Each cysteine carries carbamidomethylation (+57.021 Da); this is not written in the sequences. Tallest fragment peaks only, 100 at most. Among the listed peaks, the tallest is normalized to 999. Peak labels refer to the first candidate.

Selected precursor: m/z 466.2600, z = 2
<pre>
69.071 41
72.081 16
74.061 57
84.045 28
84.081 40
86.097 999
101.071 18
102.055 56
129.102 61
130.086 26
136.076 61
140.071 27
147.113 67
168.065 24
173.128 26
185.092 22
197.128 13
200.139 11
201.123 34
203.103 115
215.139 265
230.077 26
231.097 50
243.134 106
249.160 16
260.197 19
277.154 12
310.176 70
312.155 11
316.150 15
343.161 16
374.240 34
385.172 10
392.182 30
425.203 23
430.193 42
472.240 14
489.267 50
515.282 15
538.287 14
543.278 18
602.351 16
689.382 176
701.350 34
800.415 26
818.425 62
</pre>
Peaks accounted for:
147.113 y1+ +K
260.197 y2+ +I
374.240 y3+ +N
489.267 y4+ +D
602.351 y5+ +I
689.382 y6+ +S
818.425 y7+ +E
243.134 b2+ +IE
129.102 y1-H2O+
130.086 y1-NH3+
472.240 y4-NH3+
800.415 y7-H2O+
312.155 b3-H2O+
215.139 a2+
173.128 int SI-CO
201.123 int SI
230.077 int DN
316.150 int SID
343.161 int IDN
430.193 int SIDN
84.045 imm. E-H2O
84.081 imm. K-NH3
86.097 imm. L/I
102.055 imm. E
Hits:
1) IESIDNIK, 99%
Mods: none
Elemental formula: C40H70N10O15
Error: +3.5 ppm
Intensity explained: 76%
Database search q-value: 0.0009
Protein match: Lipoprotein (Cthe_1098, A3DEF1)
Location: 334-341
Residues whose order the peaks leave open: none

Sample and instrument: Experimental condition: organism: SEM1b microbial consortium (Ruminiclostridium thermocellum, Coprothermobacter proteolyticus, Methanothermobacter thermautotrophicus and others); material: cells from culture; medium: spruce cellulose medium; time: 23 h. Digestion was done with trypsin. The spectra come from Q Exactive, and fragmentation was by HCD.